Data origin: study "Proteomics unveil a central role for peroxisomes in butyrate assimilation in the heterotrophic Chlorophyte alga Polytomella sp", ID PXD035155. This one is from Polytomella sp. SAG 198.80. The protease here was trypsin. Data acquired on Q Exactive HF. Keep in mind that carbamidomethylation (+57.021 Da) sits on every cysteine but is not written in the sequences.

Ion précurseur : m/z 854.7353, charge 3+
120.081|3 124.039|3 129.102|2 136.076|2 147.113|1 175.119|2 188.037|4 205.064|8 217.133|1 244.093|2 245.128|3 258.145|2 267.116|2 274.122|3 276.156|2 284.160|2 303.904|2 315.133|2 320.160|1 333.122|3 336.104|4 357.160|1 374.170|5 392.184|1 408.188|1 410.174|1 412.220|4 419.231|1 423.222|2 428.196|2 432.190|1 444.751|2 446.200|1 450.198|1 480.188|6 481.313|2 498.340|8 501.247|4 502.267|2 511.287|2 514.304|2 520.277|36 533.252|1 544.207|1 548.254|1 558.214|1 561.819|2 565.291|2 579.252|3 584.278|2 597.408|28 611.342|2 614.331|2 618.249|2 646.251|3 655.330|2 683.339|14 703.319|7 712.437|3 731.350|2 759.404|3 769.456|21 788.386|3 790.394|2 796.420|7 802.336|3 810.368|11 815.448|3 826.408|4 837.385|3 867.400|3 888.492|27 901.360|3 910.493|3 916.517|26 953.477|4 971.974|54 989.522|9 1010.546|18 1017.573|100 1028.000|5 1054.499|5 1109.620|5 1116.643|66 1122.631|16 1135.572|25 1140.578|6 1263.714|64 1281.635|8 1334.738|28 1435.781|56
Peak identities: 147.113 y1 +K; 276.156 y2 +E; 423.222 y3 +F; 520.277 y4 +P; 683.339 y5 +Y; 796.420 y6 +L; 1010.546 y8 +TI; 1109.620 y9 +V; 953.477 y16^2; 205.064 b2 +GM[Oxidation]; 336.104 b3 +M; 129.102 y1-18; 258.145 y2-18; 502.267 y4-18; 1334.738 y11-18; 120.081 imm(F); 136.076 imm(Y)
Candidate: GM[Oxidation]MYSASGFFDDKVTILYPFEK
ID confidence: 95%
Theoretical neutral mass: 2561.1858 Da
Matched intensity: 17%
Backbone bonds with an ion: 11 of 21
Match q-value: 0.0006
Protein match: 4Fe-4S ferredoxin-type domain-containing protein (PPAR00522_LOCUS357, A0A7S0UQ60)
Protein positions: 86-107
Observed mass: 2561.184 Da